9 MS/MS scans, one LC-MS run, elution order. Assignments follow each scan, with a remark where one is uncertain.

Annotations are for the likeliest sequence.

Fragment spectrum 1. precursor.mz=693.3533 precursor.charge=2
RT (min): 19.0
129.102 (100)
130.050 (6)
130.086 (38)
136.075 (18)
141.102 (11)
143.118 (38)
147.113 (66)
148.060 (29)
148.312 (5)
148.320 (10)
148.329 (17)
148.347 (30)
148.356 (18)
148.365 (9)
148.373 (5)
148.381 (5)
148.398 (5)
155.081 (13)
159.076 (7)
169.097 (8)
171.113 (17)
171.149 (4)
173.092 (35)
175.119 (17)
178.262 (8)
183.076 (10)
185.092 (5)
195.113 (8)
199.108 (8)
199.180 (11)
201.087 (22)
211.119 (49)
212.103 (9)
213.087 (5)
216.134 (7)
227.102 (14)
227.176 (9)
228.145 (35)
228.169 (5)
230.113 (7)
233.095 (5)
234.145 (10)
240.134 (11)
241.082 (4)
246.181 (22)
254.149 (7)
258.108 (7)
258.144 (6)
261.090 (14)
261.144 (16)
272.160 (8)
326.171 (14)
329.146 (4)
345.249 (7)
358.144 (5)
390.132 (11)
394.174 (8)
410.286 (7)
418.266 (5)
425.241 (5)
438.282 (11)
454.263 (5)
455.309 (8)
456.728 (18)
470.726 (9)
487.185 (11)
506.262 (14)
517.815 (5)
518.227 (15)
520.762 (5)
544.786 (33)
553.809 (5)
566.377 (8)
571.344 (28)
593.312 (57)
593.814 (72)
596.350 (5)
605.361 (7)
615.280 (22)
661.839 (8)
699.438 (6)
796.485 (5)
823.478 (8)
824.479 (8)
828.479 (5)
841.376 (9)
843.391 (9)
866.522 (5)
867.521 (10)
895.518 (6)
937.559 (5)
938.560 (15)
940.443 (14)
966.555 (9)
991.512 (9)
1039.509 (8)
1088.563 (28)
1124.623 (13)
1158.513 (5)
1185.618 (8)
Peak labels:
  147.113 y1
  246.181 y2
  345.249 y3
  571.344 y5
  699.438 y6
  828.479 y7
  991.512 y8
  1088.563 y9
  544.786 y9^2
  1185.618 y10
  593.312 y10^2
  201.087 b2
  129.102 y1-H2O
  130.086 y1-NH3
  228.169 y2-H2O
  183.076 b2-H2O
  173.092 a2
  326.171 internal PEV
  358.144 internal PPM(diox)
  390.132 internal PM(diox)E
  425.241 internal PEVV
  454.263 internal KPEV
  487.185 internal PPM(diox)E
  518.227 internal PM(diox)EK
  615.280 internal PPM(diox)EK
  593.814 y10^2 M+1
What it could be:
1) EAPPM(diox)EKPEVVK 90%
PTMs: dioxidation on M5
Elemental formula: C60H100N14O21S
Error: +0.9 ppm
Backbone bonds with an ion: 9 of 11
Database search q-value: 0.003
From protein: Small ribosomal subunit protein uS19 (RPS15, P62841)
Protein positions: 66-77

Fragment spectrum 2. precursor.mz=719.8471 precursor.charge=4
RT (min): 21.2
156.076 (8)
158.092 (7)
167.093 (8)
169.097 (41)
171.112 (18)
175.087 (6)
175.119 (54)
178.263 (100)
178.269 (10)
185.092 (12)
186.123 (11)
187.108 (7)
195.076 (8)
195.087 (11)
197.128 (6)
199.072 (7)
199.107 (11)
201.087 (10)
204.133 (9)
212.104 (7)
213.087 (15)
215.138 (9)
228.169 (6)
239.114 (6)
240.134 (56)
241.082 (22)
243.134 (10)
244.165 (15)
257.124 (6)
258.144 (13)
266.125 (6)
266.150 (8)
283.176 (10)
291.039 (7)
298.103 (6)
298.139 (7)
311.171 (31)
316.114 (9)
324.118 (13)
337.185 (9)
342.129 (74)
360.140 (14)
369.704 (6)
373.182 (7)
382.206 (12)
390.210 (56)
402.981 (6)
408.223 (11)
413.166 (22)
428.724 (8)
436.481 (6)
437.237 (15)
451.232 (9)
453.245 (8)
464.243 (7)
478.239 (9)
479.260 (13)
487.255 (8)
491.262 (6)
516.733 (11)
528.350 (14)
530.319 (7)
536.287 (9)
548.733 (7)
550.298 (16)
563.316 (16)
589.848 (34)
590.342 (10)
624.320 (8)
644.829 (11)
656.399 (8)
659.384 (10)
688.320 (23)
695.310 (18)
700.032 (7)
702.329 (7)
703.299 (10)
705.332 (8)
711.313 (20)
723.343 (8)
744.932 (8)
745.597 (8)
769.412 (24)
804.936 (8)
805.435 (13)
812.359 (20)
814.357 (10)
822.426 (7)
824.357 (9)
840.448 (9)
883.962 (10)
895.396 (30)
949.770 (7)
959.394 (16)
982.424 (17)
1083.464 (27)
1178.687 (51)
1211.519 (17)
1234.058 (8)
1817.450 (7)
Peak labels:
  175.119 y1
  390.210 y4
  695.310 y6
  824.357 y7
  895.396 y8
  982.424 y9
  1083.464 y10
  1211.519 y11
  703.299 y13^2
  369.704 b6^2
  451.232 b7^2
  536.287 b9^2
  491.262 b13^3
  158.092 y1-NH3
  373.182 y4-NH3
  624.320 b5-NH3
  478.239 b8-NH3^2
  240.134 internal AVS-H2O
  258.144 internal AVS
  266.125 internal AGH
What it could be:
1) KNNRQPYAVSELAGHQTSAESW(diox)GTGR 40%

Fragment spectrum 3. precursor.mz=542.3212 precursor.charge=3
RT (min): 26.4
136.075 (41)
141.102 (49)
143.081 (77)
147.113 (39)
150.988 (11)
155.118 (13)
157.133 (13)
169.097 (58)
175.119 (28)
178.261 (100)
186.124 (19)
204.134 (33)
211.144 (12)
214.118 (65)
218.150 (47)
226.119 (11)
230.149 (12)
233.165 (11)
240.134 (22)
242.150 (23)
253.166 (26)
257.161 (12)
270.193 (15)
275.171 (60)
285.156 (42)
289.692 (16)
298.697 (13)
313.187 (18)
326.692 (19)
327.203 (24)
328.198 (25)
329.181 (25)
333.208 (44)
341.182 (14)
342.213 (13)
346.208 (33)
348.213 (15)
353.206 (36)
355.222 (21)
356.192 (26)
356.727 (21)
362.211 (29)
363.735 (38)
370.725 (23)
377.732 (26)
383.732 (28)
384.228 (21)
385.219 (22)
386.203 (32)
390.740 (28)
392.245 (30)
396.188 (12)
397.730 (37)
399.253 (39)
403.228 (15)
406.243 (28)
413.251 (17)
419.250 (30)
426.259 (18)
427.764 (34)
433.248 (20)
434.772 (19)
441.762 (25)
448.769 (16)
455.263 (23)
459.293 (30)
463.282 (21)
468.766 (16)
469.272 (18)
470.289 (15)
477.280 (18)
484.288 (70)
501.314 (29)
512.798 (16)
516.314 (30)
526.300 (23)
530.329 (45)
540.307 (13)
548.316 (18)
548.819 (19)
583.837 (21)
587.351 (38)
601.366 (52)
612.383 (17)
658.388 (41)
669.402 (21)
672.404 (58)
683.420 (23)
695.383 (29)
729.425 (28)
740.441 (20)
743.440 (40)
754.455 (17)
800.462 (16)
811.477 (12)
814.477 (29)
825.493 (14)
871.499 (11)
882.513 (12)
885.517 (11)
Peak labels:
  147.113 y1
  218.150 y2
  346.208 y3
  459.293 y4
  230.149 y4^2
  530.329 y5
  601.366 y6
  672.404 y7
  743.440 y8
  814.477 y9
  885.517 y10
  270.193 b2
  484.288 b4
  669.402 b5
  740.441 b6
  370.725 b6^2
  811.477 b7
  406.243 b7^2
  882.513 b8
  441.762 b8^2
  477.280 b9^2
  512.798 b10^2
  548.316 b11^2
  583.837 b12^2
  328.198 y3-H2O
  329.181 y3-NH3
  253.166 b2-NH3
  326.692 b5-NH3^2
  362.211 b6-NH3^2
  397.730 b7-NH3^2
  433.248 b8-NH3^2
  468.766 b9-NH3^2
  214.118 internal AAA
  285.156 internal AAAA
  313.187 internal ALQ
  327.203 internal AAAL
  469.272 b9-NH3^2 M+1
  548.819 b11^2 M+1
What it could be:
1) LRVDK(cam)AAAAAAALQAK 70%

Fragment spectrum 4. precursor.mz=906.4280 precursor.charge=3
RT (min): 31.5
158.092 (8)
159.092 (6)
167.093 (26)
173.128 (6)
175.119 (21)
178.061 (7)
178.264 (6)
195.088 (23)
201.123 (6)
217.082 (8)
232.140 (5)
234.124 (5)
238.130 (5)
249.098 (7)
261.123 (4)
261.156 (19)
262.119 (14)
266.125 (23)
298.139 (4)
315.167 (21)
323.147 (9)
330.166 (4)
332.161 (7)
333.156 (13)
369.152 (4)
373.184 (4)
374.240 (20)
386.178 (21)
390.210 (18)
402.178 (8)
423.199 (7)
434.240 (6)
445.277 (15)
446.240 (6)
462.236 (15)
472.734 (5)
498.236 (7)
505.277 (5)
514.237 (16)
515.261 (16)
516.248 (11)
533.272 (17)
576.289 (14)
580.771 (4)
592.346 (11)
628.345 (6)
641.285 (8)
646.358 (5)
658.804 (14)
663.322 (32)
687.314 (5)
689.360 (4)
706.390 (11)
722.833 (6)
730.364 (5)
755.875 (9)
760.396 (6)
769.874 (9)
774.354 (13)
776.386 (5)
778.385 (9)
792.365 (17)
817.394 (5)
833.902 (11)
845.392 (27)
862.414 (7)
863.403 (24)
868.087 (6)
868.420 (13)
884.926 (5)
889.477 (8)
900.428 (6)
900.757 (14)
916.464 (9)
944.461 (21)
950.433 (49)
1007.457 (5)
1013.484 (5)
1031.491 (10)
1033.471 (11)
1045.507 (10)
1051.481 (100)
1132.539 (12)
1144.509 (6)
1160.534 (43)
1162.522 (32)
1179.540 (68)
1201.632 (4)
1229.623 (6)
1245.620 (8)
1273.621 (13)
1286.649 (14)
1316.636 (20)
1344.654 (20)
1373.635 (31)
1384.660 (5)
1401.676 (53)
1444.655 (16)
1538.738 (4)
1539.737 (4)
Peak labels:
  175.119 y1
  232.140 y2
  390.210 y4
  576.289 y5
  663.322 y6
  332.161 y6^2
  792.365 y7
  863.403 y8
  950.433 y9
  1051.481 y10
  1179.540 y11
  658.804 y12^2
  687.314 y13^2
  1444.655 y14
  722.833 y14^2
  386.178 b3
  514.237 b4
  774.354 b6
  845.392 b7
  423.199 b7^2
  944.461 b8
  472.734 b8^2
  1031.491 b9
  516.248 b9^2
  1160.534 b10
  580.771 b10^2
  1273.621 b11
  1344.654 b12
  1401.676 b13
  1538.738 b14
  769.874 b14^2
  833.902 b15^2
  158.092 y1-NH3
  373.184 y4-NH3
  1033.471 y10-H2O
  1162.522 y11-NH3
  1539.737 y15-H2O
  369.152 b3-NH3
  1013.484 b9-H2O
  1384.660 b13-NH3
  817.394 a7
  916.464 a8
  1132.539 a10
  1245.620 a11
  900.428 prec-H2O^3
  900.757 prec-NH3^3
  167.093 internal GH-CO
  195.088 internal GH
  217.082 internal SE
  238.130 internal HQ-CO
  261.123 internal PY
  266.125 internal HQ
  323.147 internal GHQ
  330.166 internal SEL
  402.178 internal WGTG
  159.092 imm. W
What it could be:
1) NN(deam)RQPYAVSELAGHQTSAESWGTGR 50%
2) N(deam)NRQPYAVSELAGHQTSAESWGTGR 45%
From protein: Large ribosomal subunit protein uL4 (RPL4, P36578)
Protein positions: 47-71

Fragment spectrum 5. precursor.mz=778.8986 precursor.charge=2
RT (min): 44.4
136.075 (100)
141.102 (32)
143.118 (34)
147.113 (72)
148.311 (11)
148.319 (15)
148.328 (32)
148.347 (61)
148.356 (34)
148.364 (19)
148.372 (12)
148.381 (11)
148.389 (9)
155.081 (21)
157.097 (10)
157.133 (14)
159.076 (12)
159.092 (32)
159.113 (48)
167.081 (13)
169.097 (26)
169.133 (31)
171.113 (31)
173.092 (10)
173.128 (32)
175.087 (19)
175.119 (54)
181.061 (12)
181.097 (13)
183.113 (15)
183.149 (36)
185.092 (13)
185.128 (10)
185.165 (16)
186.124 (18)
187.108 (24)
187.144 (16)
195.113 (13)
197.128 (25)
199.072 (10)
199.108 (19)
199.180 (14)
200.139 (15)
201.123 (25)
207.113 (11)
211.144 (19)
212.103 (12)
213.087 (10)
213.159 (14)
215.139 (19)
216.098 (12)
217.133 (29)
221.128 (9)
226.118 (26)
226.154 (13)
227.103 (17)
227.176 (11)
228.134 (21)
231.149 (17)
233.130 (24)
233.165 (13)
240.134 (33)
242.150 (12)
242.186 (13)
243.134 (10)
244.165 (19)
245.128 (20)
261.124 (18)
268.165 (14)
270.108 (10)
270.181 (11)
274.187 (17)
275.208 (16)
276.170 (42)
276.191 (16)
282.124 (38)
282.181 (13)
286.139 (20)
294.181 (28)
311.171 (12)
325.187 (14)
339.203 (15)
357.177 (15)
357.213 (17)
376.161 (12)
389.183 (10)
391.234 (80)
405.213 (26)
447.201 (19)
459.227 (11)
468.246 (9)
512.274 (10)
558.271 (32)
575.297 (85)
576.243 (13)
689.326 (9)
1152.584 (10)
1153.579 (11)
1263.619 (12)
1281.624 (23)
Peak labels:
  147.113 y1
  294.181 y2
  391.234 y3
  1152.584 y9
  1281.624 y10
  276.170 b2
  405.213 b3
  1263.619 b10
  575.297 y4-H2O
  459.227 b4-NH3
  159.092 imm. W
  1153.579 y9 M+1
What it could be:
1) FKEANNFLW(ox)PFK 35%

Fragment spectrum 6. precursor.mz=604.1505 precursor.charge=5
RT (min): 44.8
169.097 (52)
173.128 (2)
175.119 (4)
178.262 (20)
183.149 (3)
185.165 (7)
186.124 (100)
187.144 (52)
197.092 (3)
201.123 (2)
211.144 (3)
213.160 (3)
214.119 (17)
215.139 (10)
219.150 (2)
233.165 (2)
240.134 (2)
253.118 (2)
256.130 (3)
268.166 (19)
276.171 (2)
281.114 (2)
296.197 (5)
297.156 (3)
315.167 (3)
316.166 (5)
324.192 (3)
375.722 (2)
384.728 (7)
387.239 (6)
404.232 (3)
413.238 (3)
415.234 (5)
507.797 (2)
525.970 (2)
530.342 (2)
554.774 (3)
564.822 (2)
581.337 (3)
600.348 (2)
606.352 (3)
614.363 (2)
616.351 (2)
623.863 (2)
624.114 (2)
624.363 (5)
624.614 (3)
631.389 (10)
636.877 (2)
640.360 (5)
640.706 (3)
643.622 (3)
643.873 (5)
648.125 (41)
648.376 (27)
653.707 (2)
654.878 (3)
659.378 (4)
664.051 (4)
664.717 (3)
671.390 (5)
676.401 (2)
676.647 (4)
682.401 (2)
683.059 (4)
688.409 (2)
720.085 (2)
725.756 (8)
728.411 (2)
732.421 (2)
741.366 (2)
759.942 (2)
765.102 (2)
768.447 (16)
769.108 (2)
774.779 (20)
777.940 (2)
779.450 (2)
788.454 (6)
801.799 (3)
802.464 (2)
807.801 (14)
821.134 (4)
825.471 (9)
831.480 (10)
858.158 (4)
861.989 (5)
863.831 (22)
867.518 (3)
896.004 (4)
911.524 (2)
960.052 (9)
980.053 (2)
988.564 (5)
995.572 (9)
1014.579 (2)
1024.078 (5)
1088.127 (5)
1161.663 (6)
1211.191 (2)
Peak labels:
  530.342 y4
  631.389 y5
  768.447 y6
  384.728 y6^2
  867.518 y7
  1014.579 y8
  507.797 y8^2
  564.822 y9^2
  728.411 y12^2
  911.524 y15^2
  960.052 y16^2
  995.572 y17^2
  664.051 y17^3
  1088.127 y18^2
  725.756 y18^3
  1161.663 y19^2
  774.779 y19^3
  1211.191 y20^2
  807.801 y20^3
  831.480 y21^3
  863.831 y22^3
  581.337 y25^5
  214.119 b2
  315.167 b3
  375.722 y6-H2O^2
  197.092 b2-NH3
  297.156 b3-H2O
  186.124 a2
  169.097 internal PA
  173.128 internal VT-CO
  183.149 internal LP-CO
  185.165 internal IV-CO
  187.144 internal TL-CO
  201.123 internal VT
  211.144 internal LP
  213.160 internal IV
  215.139 internal TL
  268.166 internal PAV
  404.232 internal FK(cam)A
  415.234 internal PAVF
  600.348 internal PAVFK(cam)
  671.390 internal PAVFK(cam)A
What it could be:
1) NVTLPAVFK(cam)APIRPDIVNFVHTNLRK 70%

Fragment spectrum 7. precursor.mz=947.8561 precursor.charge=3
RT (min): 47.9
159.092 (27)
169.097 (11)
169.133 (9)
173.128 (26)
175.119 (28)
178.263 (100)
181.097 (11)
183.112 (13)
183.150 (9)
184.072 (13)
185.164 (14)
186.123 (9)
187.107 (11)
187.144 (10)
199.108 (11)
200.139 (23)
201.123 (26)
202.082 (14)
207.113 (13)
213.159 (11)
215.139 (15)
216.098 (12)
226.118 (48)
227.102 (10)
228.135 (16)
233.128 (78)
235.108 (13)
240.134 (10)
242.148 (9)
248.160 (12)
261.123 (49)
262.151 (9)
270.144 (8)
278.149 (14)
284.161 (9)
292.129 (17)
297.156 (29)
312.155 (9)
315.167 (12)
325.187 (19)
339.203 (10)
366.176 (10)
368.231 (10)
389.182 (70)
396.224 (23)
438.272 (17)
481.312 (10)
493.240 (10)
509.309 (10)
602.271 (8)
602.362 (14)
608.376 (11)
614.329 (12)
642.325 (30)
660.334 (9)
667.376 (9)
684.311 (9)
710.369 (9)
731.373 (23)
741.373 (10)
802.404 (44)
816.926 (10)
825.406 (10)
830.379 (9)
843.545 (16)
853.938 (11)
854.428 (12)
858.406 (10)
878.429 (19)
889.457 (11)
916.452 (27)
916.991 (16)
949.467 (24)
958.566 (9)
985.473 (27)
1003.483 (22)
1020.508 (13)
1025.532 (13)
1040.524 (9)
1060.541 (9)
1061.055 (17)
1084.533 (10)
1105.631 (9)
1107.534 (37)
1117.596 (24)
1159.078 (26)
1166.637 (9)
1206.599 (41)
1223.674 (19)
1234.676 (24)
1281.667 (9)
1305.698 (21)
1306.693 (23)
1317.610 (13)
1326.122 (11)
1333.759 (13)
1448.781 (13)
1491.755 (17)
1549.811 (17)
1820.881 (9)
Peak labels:
  248.160 y2
  710.369 y6
  825.406 y7
  1040.524 y9
  1025.532 y18^2
  1061.055 y19^2
  1117.596 y20^2
  1223.674 y22^2
  169.097 b2
  297.156 b3
  396.224 b4
  509.309 b5
  608.376 b6
  368.231 a4
  481.312 a5
What it could be:
1) APQVLVLAPTRELAN(deam)QVSKDFSDITK 55%
2) APQVLVLAPTRELANQVSKDFSDITK at M+1 20%
3) APQVLVLAPTRELANQ(deam)VSKDFSDITK 10%
From protein: Nucleolar RNA helicase 2 (DDX21, Q9NR30)
Protein positions: 260-285

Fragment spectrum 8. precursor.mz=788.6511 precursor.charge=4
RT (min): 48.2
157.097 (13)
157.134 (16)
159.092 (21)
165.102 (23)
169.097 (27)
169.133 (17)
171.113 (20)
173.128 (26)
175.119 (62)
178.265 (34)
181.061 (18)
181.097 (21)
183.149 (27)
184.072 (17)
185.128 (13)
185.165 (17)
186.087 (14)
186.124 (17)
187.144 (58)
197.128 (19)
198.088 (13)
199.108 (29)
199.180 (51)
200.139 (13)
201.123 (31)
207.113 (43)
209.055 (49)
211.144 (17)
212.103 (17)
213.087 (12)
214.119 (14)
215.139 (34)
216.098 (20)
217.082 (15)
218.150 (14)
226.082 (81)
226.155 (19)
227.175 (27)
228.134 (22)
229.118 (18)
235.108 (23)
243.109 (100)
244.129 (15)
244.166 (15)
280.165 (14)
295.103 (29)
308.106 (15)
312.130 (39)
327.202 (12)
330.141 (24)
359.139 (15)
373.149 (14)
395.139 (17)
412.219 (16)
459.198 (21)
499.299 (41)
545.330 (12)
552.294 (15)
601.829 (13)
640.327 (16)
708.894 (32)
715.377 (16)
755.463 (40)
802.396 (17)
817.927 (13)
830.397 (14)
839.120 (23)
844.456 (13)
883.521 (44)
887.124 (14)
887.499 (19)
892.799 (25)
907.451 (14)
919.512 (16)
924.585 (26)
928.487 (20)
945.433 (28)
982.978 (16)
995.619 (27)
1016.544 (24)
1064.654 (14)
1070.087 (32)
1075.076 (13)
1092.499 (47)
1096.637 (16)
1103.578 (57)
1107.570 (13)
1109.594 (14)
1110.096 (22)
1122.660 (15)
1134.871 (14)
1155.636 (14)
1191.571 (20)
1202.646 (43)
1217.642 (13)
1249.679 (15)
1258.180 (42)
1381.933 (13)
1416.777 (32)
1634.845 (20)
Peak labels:
  218.150 y2
  887.499 y8
  1016.544 y9
  1103.578 y10
  552.294 y10^2
  1202.646 y11
  601.829 y11^2
  1416.777 y13
  708.894 y13^2
  1634.845 y14
  817.927 y14^2
  1109.594 y19^2
  1258.180 y22^2
  839.120 y22^3
  243.109 b2
  330.141 b3
  200.139 y2-H2O
  201.123 y2-NH3
  226.082 b2-NH3
  312.130 b3-H2O
  459.198 b4-H2O
  327.202 internal VNL
  359.139 internal C(cam)PT
  395.139 internal SFC(cam)
  412.219 internal PTVN
  640.327 internal PTVNLD
  159.092 imm. W
  1110.096 y19^2 M+1
What it could be:
1) NQSFC(cam)PTVNLDKLW(diox)TLVSEQTRVNAAK 40%

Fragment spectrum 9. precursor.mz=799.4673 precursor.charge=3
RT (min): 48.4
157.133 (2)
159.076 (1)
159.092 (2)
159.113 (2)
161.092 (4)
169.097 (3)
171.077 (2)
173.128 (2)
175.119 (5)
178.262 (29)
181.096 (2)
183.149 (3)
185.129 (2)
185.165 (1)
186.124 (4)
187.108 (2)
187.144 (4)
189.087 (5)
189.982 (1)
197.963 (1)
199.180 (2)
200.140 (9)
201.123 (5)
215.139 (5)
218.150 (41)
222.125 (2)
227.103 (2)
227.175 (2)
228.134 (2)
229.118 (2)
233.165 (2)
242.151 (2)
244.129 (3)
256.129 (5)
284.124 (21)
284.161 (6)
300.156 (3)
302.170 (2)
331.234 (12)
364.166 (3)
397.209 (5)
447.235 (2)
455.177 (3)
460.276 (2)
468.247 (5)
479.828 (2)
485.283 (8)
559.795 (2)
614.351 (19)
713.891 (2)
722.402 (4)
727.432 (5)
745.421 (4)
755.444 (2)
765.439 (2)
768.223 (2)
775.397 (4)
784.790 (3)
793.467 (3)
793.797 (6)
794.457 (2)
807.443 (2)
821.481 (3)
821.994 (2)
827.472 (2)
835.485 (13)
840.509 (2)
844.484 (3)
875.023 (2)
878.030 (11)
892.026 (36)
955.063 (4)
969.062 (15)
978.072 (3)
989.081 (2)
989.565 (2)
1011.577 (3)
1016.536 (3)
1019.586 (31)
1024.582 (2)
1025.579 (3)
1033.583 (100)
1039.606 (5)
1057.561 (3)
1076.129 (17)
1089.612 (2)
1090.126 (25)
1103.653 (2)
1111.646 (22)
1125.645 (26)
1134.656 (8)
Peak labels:
  218.150 y2
  331.234 y3
  460.276 y4
  614.351 y6
  727.432 y7
  189.087 b2
  302.170 b3
  775.397 b7
  1016.536 b9
  722.402 b13^2
  835.485 b15^2
  892.026 b16^2
  969.062 b18^2
  1033.583 b19^2
  1090.126 b20^2
  1125.645 b21^2
  200.140 y2-H2O
  201.123 y2-NH3
  989.081 y18-NH3^2
  1039.606 y19-NH3^2
  171.077 b2-H2O
  284.161 b3-H2O
  713.891 b13-NH3^2
  1024.582 b19-H2O^2
  161.092 a2
  793.467 prec-H2O^3
  793.797 prec-NH3^3
  157.133 internal LA-CO
  185.129 internal LA
  187.144 internal TI-CO
  199.180 internal LL-CO
  215.139 internal TI
  227.175 internal LL
  242.151 internal IQ
  284.124 internal PGE
  300.156 internal GEL
  397.209 internal LPGE
  468.247 internal PGELA
What it could be:
1) STITSREIQTAVRLLLPGELAK 90%
PTMs: none
Elemental formula: C105H186N30O33
Error: +0.1 ppm
Backbone bonds with an ion: 11 of 21

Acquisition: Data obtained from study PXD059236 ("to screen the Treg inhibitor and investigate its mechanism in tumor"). Sample: Homo sapiens. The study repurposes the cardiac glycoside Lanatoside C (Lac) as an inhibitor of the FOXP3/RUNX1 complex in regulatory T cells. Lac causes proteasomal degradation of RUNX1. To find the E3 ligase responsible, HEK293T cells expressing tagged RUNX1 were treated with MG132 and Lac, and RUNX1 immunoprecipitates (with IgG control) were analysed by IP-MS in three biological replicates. Sample details: strain: HEK293T expressing RUNX1-Clu-Myc; genotype: overexpression of RUNX1-Clu-Myc; treatment: MG132 then Lanatoside C; dose: MG132 5 µM; time: MG132 1 h, then Lanatoside C 6 h. Digest: trypsin. Spectra were recorded on Orbitrap Fusion Lumos using HCD fragmentation.